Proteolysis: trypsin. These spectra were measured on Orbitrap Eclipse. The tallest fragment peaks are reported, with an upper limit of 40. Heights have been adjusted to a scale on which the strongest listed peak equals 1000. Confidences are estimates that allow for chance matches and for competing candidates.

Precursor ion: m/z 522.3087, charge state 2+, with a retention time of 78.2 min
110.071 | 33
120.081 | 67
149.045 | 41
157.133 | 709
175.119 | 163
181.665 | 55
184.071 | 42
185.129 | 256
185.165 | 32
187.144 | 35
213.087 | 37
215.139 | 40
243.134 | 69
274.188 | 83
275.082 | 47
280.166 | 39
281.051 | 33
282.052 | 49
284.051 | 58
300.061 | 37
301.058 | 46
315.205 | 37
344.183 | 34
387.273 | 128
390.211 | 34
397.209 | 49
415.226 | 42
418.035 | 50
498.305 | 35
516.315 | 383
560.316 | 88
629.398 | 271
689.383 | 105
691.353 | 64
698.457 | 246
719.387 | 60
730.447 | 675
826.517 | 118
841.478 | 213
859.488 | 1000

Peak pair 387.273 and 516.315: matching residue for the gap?
Gap 129.042: glutamate (E), residue mass 129.043.

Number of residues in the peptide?
9 amino acid residues.

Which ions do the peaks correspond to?
y1 +R = 175.119, y2 +V = 274.188, y3 +L = 387.273, y4 +E = 516.315, y5 +I = 629.398, y5^2+ = 315.205, y6 +T = 730.447, y7 +E = 859.488, b2 +AL = 185.129, y4-H2O = 498.305, y7-H2O = 841.478, b4-H2O = 397.209, a2 = 157.133, int. TI-CO = 187.144, int. TI = 215.139, int. LE = 243.134, int. LET = 344.183

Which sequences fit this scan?
ALETIELVR
Est. probability: 99%
Alternatives: none close

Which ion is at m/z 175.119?
m/z: 175.119 | Ion: y1 | Description: the last residue (R), charge 1+

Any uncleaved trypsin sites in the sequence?
No site was missed.